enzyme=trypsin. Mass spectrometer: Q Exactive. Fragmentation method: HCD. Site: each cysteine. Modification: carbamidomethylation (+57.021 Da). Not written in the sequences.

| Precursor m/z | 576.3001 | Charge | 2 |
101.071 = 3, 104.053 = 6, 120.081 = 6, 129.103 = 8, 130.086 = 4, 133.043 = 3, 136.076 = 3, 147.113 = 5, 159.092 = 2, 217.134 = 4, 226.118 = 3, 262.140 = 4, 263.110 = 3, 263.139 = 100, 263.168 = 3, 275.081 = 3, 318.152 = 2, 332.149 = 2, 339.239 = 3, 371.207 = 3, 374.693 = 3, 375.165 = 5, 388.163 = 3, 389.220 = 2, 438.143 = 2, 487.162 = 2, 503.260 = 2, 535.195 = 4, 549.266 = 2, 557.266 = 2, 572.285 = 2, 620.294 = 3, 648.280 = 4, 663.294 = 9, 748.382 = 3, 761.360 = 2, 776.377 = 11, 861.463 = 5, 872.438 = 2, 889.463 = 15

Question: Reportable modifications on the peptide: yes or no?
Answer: None.

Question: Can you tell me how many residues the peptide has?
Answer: A total of 9 residues.

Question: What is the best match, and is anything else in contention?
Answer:
- KPYNCIIPF (98%)

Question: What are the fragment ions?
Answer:
| m/z | ion |
|---|---|
| 120.081 | Imm-F |
| 133.043 | Imm-C(cam) |
| 136.076 | Imm-Y |
| 263.139 | y2 |
| 275.081 | NC internal |
| 332.149 | b5^2 |
| 371.207 | b3-H2O |
| 375.165 | PYN internal |
| 388.163 | NCI internal |
| 389.220 | b3 |
| 438.143 | YNC internal |
| 503.260 | b4 |
| 535.195 | PYNC internal |
| 648.280 | PYNCI internal |
| 663.294 | b5 |
| 748.382 | a6 |
| 776.377 | b6 |
| 861.463 | a7 |
| 872.438 | b7-NH3 |
| 889.463 | b7 |

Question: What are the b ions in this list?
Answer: b3, b4, b5, b6 and b7.

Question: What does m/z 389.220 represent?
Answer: m/z 389.220, ion b3, the first 3 residues (KPY), charge 1+.

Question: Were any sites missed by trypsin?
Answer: No, none.

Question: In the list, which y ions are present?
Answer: y2.